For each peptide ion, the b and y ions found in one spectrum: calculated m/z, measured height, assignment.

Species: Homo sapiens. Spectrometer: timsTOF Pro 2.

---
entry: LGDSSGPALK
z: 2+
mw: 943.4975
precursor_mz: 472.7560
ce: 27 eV
masses: [428.287,485.308,572.340,659.372,774.399,831.421]
heights: [84,56,51,53,95,100]
assignment: ["y4","y5","y6","y7","y8","y9"]

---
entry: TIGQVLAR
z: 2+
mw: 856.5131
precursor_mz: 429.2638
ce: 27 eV
masses: [359.240,400.219,458.309,586.367,643.389,756.473]
heights: [62,26,33,22,100,10]
assignment: ["y3","b4","y4","y5","y6","y7"]

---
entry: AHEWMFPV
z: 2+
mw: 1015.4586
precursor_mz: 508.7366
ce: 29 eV
masses: [215.139,338.146,524.225,655.266,802.334,808.370]
heights: [47,100,62,67,57,60]
assignment: ["y2","b3","b4","b5","b6","y6"]

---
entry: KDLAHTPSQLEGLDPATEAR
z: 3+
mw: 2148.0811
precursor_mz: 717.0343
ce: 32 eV
masses: [380.185,529.759,546.296,547.283,565.309,610.817,644.336,666.357,695.870,753.383,759.363,792.897,837.428,850.442,872.447,929.469,953.487,1011.000,1058.511]
heights: [76,64,86,74,70,100,53,58,95,62,98,68,94,45,45,24,86,6,25]
assignment: ["y7++","y10++","b10++","y5","b5","b11++","y6","b6","b13++","b14++","y7","y15++","b16++","b8","y8","y9","y18++","y19++","y10"]

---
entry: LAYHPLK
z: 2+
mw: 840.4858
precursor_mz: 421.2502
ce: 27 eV
masses: [357.250,485.251,494.309,582.303,657.372,728.409]
heights: [100,59,64,11,78,70]
assignment: ["y3","b4","y4","b5","y5","y6"]

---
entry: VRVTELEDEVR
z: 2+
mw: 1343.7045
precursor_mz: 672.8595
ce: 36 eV
masses: [274.187,355.245,403.230,456.293,585.336,698.420,760.384,827.462,942.489,990.474,1071.532,1170.600]
heights: [56,61,47,100,72,24,50,53,65,15,41,46]
assignment: ["y2","b3","y3","b4","b5","b6","y6","b7","b8","y8","b9","b10"]

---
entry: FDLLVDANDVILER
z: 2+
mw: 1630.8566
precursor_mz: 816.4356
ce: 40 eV
masses: [263.103,376.187,417.246,489.271,530.330,588.339,629.398,703.366,774.403,858.468,929.505,1044.532,1102.542,1143.600,1256.684]
heights: [56,40,28,44,38,32,37,57,71,48,38,100,45,40,31]
assignment: ["b2","b3","y3","b4","y4","b5","y5","b6","b7","y7","y8","y9","b10","y10","y11"]

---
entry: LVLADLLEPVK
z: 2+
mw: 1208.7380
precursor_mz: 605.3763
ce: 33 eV
masses: [326.244,343.234,472.277,512.308,585.361,625.392,698.445,813.472,884.509,997.593]
heights: [61,75,39,61,65,69,32,58,100,58]
assignment: ["b3","y3","y4","b5","y5","b6","y6","y7","y8","y9"]